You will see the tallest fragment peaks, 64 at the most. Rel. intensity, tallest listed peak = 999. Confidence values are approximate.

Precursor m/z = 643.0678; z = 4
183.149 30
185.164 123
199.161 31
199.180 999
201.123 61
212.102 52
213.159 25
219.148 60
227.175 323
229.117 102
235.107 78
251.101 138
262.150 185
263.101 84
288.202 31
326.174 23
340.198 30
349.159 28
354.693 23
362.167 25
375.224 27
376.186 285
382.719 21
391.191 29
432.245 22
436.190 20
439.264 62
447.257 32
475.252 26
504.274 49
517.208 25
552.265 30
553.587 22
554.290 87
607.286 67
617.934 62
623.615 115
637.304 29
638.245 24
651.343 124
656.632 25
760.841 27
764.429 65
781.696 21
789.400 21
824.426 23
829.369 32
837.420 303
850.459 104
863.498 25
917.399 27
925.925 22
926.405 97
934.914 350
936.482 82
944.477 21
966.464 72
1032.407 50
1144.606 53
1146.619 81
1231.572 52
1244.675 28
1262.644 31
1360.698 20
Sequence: LILDFVPNHSSDQHEWFIESR - confident
Modified residues: none
Molecular formula: C117H169N31O35
Calculated monoisotopic mass: 2568.2397 Da
Mass error: +0.9 ppm
Neutral mass: 2568.242 Da
What each peak is: 262.150 = y2; 391.191 = y3; 504.274 = y4; 651.343 = y5; 326.174 = y5²⁺; 837.420 = y6; 966.464 = y7; 552.265 = y8²⁺; 1231.572 = y9; 760.841 = y12²⁺; 829.369 = y13²⁺; 934.914 = y15²⁺; 623.615 = y15³⁺; 656.632 = y16³⁺; 781.696 = y19³⁺; 227.175 = b2; 607.286 = y9-H2O²⁺; 926.405 = y15-NH3²⁺; 199.180 = a2; 201.123 = internal-LD-CO; 212.102 = internal-PN; 229.117 = internal-LD; 235.107 = internal-DF-CO; 263.101 = internal-DF; 349.159 = internal-PNH; 362.167 = internal-DFV; 376.186 = internal-LDF; 436.190 = internal-PNHS; 475.252 = internal-LDFV; 638.245 = internal-PNHSSD

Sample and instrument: Sample organism: Trichoplax sp. H2. Conditions of this sample: material: whole animals. Cleavage enzyme: trypsin. These are HCD spectra acquired on Q Exactive.